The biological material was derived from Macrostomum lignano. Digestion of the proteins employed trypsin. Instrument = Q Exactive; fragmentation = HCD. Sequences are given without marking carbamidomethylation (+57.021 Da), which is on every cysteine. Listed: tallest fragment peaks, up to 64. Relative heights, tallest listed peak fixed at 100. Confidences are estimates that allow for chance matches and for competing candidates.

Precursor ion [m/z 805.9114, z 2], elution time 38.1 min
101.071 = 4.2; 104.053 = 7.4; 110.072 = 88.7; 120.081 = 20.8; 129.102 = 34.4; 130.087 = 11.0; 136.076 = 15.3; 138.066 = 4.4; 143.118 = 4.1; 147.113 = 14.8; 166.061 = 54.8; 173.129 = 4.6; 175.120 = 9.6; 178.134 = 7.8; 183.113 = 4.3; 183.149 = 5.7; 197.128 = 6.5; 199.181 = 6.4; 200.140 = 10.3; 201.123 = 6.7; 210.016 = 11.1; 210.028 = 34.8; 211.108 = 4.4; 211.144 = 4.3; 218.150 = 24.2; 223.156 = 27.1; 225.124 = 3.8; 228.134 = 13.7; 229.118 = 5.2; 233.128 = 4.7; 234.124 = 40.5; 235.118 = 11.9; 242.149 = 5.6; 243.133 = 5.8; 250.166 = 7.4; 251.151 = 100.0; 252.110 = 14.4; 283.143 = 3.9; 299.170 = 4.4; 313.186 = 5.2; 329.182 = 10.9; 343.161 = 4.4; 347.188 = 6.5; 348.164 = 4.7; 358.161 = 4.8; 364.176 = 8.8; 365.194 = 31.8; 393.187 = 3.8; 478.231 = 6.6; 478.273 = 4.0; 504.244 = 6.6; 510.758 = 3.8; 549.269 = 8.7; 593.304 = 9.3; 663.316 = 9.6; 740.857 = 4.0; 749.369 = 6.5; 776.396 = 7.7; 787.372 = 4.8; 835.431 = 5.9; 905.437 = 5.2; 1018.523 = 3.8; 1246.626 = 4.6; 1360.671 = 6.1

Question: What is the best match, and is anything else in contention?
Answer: IHNLDLEINAMEAK
P(correct): 99%
Other contenders: none close

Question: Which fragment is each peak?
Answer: b2 at 251.15 | immonium H at 110.07 | y1-18 at 129.10 | b3 at 365.19 | a2 at 223.16 | y2 at 218.15 | y1 at 147.11 | internal HN at 252.11 | internal NL at 228.13 | y1-17 at 130.09 | y3-18 at 329.18 | y2-18 at 200.14 | y6 at 663.32 | b5 at 593.30 | y5 at 549.27 | y7 at 776.40 | immonium M at 104.05 | y2-17 at 201.12 | y4 at 478.23 | y3 at 347.19 | y13^2 at 749.37 | y12 at 1360.67 | b7 at 835.43 | internal LE at 243.13 | internal LD at 229.12 | y8 at 905.44 | internal DLE at 358.16 | b3-17 at 348.16 | y11 at 1246.63 | internal INA at 299.17 | internal NLD at 343.16 | b4 at 478.27 | y13-17^2 at 740.86 | y9 at 1018.52 | internal LE-18 at 225.12